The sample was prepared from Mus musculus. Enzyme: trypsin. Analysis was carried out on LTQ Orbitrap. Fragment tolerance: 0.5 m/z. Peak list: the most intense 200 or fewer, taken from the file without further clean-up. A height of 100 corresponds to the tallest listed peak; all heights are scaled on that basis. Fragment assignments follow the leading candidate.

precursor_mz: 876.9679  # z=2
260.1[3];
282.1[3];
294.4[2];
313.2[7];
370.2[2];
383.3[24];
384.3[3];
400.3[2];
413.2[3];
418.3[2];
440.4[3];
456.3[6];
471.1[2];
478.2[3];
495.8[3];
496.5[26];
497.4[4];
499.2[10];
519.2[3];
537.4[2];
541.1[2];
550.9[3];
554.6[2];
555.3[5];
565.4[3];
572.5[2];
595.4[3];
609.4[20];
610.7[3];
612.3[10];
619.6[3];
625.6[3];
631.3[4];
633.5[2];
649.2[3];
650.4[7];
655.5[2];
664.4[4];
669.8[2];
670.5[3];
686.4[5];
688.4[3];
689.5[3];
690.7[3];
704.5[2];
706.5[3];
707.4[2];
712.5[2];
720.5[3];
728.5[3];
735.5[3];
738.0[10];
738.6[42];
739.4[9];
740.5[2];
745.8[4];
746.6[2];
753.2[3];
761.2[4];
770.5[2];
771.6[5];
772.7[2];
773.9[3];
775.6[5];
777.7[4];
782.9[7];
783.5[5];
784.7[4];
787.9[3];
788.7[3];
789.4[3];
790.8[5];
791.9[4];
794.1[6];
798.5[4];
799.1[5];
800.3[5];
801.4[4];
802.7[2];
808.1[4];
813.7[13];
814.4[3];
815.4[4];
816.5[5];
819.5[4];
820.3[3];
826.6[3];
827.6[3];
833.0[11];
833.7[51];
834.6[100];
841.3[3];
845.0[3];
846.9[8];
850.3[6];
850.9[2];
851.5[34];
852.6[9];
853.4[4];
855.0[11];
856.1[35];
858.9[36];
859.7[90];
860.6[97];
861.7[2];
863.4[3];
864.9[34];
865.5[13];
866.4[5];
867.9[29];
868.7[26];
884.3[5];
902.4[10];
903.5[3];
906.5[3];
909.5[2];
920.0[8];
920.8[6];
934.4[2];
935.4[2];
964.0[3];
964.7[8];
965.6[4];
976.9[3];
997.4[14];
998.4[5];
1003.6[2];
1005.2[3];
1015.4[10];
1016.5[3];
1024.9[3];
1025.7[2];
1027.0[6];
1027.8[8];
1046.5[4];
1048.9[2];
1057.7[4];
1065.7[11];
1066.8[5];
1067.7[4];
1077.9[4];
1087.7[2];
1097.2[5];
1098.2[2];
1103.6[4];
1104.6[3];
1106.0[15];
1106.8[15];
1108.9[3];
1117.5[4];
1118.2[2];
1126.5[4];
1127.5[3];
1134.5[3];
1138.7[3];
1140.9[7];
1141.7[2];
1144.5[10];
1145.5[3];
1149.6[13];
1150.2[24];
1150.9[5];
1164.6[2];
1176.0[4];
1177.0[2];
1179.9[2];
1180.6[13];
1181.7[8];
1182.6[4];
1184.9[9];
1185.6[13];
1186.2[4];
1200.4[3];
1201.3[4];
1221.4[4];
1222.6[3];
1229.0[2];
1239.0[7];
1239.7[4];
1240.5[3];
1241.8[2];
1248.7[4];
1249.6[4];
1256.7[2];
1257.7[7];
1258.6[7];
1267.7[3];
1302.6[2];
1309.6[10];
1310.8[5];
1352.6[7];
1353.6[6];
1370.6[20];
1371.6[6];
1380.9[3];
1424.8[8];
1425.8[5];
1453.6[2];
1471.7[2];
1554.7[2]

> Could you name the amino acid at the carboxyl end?
R = arginine.

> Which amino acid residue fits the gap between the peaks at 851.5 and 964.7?
Observed difference: 113.2. Matching residue: leucine or isoleucine (L/I). Residue mass: 113.1.

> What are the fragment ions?
383.3 is y3, 384.3 is y3 iso1, 496.5 is y4, 497.4 is y4 iso1, 555.3 is b6-H2O, 609.4 is y5, 688.4 is b7, 738.6 is y6, 739.4 is y6 iso1, 789.4 is b8, 851.5 is y7, 852.6 is y7 iso1, 867.9 is parent-H2O^2, 902.4 is b9, 903.5 is b9 iso1, 964.7 is y8, 965.6 is y8 iso1, 997.4 is b10-H2O, 998.4 is b10-H2O iso1, 1015.4 is b10, 1016.5 is b10 iso1, 1065.7 is y9, 1066.8 is y9 iso1, 1126.5 is b11-H2O, 1127.5 is b11-H2O iso1, 1144.5 is b11, 1145.5 is b11 iso1, 1180.6 is y10, 1181.7 is y10 iso1, 1257.7 is b12, 1258.6 is b12 iso1, 1309.6 is y11, 1310.8 is y11 iso1, 1370.6 is b13, 1371.6 is b13 iso1, 1424.8 is y12, 1425.8 is y12 iso1, 1471.7 is b14

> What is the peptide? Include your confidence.
#1 GLGTDEDTLIEILTTR[Label:13C(6)]: 99%

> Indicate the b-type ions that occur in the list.
b7, b8, b9, b10, b11, b12, b13 and b14.

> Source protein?
Annexin A1 (Anxa1, P10107), residues 129 to 144.

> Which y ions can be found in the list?
y3, y4, y5, y6, y7, y8, y9, y10, y11 and y12.

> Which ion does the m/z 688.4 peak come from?
The signal at m/z 688.4 is annotated b7: the first 7 residues (GLGTDED), charge 1+.